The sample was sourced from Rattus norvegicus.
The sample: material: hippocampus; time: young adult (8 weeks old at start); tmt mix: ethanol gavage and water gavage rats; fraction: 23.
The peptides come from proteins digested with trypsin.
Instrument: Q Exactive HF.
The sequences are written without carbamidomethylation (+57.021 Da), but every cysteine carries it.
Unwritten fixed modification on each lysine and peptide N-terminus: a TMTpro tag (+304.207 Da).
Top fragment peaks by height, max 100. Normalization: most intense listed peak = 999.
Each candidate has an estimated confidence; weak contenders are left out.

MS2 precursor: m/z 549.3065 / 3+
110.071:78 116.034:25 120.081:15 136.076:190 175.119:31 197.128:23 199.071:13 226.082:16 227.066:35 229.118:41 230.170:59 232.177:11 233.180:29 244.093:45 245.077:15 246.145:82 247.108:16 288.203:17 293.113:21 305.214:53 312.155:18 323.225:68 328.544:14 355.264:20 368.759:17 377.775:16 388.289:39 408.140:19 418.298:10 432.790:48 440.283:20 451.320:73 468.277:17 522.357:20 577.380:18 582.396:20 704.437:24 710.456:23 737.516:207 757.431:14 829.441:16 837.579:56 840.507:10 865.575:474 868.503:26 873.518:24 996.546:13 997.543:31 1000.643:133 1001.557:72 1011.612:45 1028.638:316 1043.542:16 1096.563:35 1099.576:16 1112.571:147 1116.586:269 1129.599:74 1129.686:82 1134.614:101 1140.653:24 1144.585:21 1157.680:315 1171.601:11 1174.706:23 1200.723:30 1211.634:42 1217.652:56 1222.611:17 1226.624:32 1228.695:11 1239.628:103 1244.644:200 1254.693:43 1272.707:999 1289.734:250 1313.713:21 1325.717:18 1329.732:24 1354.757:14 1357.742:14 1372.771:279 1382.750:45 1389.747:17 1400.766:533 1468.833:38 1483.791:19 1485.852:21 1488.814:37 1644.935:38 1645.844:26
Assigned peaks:
246.145: y2
737.516: b1
865.575: b2
1028.638: b3
1157.680: b4
1272.707: b5
1400.766: b6
757.431: b7 2+
116.034: y1-NH3
229.118: y2-NH3
1011.612: b3-NH3
1140.653: b4-NH3
1254.693: b5-H2O
1382.750: b6-H2O
837.579: a2
1000.643: a3
1129.686: a4
1372.771: a6
227.066: internal ED-H2O
244.093: internal DQ
245.077: internal ED
293.113: internal YE
408.140: internal YED
136.076: Imm-Y
305.214: tag ion
Possible identities:
- KQYEDQLN (0.99)
Modifications: only the fixed ones | Precursor mass error: +0.5 ppm | Explained intensity: 60% | Bonds covered: 7 of 7 | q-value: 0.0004 | Observed mass: 1644.898 Da | Stretches of unproven order: none